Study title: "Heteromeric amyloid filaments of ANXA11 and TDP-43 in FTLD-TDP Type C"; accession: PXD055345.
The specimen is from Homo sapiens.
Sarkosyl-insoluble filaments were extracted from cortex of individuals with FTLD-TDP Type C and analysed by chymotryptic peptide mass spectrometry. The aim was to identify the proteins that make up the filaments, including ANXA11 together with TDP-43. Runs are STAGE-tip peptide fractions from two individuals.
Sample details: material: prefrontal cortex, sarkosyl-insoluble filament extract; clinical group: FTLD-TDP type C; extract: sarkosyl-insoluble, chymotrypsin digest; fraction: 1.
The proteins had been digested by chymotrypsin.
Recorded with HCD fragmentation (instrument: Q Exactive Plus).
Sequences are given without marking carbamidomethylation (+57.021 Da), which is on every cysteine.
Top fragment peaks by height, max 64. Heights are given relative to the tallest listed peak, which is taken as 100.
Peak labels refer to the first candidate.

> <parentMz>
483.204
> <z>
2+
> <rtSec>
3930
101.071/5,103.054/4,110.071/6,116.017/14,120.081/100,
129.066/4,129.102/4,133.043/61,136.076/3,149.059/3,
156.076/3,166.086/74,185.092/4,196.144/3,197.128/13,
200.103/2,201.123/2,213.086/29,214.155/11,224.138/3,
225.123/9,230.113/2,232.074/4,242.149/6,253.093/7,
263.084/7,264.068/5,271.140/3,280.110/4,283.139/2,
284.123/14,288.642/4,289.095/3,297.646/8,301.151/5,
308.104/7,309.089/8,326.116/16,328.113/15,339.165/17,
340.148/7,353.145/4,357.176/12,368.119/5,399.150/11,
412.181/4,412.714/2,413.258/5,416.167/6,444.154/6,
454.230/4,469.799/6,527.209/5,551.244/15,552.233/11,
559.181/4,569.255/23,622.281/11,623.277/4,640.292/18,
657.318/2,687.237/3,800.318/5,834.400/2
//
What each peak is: 166.086 -> y1+, 326.116 -> y2+, 242.149 -> b2+, 357.176 -> b3+, 454.230 -> b4+, 569.255 -> b5+, 640.292 -> b6+, 800.318 -> b7+, 308.104 -> y2-H2O+, 224.138 -> b2-H2O+, 225.123 -> b2-NH3+, 339.165 -> b3-H2O+, 340.148 -> b3-NH3+, 551.244 -> b5-H2O+, 552.233 -> b5-NH3+, 622.281 -> b6-H2O+, 101.071 -> a1+, 214.155 -> a2+, 185.092 -> int. DP-CO, 213.086 -> int. DP, 232.074 -> int. AC, 284.123 -> int. PDA, 328.113 -> int. DPD, 399.150 -> int. DPDA, 444.154 -> int. PDAC, 120.081 -> imm. F, 133.043 -> imm. C(cam)
Peptide: QIDPDACF
Conf.: very high, 99%
Mods: only the fixed ones; Chemical formula: C41H60N10O15S; Monoisotopic mass: 964.3960 Da; Intensity explained: 74%; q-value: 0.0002; Species: Homo sapiens